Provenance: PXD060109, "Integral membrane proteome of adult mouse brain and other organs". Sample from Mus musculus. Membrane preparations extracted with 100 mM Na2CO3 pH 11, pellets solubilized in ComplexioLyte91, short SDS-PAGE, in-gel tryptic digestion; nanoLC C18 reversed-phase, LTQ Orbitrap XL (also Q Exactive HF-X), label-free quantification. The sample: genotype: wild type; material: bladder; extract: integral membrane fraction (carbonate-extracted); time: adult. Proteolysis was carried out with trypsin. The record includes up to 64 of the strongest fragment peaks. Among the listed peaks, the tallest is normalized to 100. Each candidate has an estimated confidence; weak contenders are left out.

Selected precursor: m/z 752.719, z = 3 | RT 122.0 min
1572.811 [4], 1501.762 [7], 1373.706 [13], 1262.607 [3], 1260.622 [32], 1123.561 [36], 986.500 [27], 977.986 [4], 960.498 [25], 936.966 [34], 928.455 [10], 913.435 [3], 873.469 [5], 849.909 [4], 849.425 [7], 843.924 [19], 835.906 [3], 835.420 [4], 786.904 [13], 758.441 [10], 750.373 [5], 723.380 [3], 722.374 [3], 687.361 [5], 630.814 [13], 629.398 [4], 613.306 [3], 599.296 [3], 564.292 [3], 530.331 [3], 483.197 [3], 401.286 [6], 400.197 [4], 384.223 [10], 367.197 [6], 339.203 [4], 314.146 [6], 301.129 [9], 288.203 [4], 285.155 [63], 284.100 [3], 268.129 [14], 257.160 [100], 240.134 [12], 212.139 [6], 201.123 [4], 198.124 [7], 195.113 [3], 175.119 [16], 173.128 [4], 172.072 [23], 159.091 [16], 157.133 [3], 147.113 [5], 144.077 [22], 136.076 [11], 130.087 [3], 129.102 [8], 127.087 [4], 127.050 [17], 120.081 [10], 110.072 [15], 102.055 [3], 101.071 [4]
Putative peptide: (cam)-NLVWNAGALHYSDEVEIIR - moderate
Measured neutral mass: 2255.135 Da
Labelled peaks: y1 175.12 | y2 288.20 | y3 401.29 | y4 530.33 | y5 629.40 | y6 758.44 | y7 873.47 | y8 960.50 | y9 1123.56 | y10 1260.62 | y10^2+ 630.81 | y11 1373.71 | y11^2+ 687.36 | y13 1501.76 | y14 1572.81 | y14^2+ 786.90 | y15^2+ 843.92 | y16^2+ 936.97 | y17^2+ 986.50 | b1 172.07 | b2 285.16 | b3 384.22 | y15-17^2+ 835.42 | y16-17^2+ 928.46 | y17-17^2+ 977.99 | b2-17 268.13 | b3-17 367.20 | a1 144.08 | a2 257.16 | internal-WN 301.13 | internal-NAGA 314.15 | internal-VWN 400.20 | imm(E) 102.06 | imm(H) 110.07 | imm(Y) 136.08 | imm(W) 159.09